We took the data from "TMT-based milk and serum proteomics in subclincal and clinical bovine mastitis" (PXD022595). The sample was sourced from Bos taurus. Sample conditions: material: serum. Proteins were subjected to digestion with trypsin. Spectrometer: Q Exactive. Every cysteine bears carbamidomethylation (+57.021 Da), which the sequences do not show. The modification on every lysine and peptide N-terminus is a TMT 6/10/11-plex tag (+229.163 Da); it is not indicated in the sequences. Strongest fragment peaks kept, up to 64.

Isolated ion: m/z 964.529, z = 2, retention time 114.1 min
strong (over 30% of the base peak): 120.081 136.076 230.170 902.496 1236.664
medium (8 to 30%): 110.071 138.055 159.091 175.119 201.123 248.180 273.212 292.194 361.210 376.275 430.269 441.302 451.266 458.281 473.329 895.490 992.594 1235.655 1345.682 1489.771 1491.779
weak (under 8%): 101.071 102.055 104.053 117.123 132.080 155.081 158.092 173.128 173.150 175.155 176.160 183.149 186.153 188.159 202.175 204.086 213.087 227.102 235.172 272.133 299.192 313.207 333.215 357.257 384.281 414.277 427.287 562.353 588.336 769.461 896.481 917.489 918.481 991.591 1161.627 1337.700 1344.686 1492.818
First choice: no confident match